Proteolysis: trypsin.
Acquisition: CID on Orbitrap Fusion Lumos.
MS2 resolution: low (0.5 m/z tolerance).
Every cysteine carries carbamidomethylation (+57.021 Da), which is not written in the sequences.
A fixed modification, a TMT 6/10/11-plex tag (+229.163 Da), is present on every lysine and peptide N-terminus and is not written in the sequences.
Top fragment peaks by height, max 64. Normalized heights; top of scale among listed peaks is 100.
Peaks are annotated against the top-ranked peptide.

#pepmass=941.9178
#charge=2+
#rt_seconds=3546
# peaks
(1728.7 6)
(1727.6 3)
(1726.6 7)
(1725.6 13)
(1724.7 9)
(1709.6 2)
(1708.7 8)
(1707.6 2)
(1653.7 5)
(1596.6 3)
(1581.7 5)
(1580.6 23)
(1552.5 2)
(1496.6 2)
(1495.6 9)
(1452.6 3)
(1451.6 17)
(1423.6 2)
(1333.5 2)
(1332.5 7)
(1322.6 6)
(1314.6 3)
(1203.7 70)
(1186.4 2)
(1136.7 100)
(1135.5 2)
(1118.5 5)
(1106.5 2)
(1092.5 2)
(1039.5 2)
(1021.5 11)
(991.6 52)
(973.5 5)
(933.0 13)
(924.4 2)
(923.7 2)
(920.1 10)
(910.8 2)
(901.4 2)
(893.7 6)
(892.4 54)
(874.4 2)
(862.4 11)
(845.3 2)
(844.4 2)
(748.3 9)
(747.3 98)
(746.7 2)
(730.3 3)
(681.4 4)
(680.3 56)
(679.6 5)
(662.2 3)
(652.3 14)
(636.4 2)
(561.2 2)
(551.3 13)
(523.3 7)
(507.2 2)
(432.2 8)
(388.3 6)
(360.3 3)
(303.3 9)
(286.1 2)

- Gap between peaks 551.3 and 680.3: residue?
  Delta = 129.0; match: glutamate (E) (residue mass 129.0).

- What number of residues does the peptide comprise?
  It contains 13 residues.

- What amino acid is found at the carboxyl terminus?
  Residue: arginine (R).

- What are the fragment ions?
  y2-17 (286.1); y2 (303.3); a2 (360.3); b2 (388.3); y3 (432.2); a3 (523.3); b3 (551.3); y4 (561.2); a4 (652.3); b4 (680.3); b4+i (681.4); y5-17 (730.3); y5 (747.3); y6-18 (844.4); y6-17 (845.3); y6 (862.4); b6-18 (874.4); b6 (892.4); prec-18^2 (933.0); y7-18 (973.5); y7 (991.6); b7 (1021.5); y8 (1106.5); b8-18 (1118.5); b8 (1136.7); y9-17 (1186.4); y9 (1203.7); y10-18 (1314.6); b9 (1322.6); y10 (1332.5); y10+i (1333.5); b10 (1451.6); b10+i (1452.6); y11 (1495.6); y11+i (1496.6); b11 (1580.6); b11+i (1581.7); y12 (1596.6); b12 (1708.7); b12+i (1709.6)

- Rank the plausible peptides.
  GTYEPDEDWEEQR (very strong, 99%)

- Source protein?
  Aquaporin-5 (AQP5, P55064), residues 241 to 253.

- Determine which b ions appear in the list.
  b2, b3, b4, b6, b7, b8, b9, b10, b11 and b12.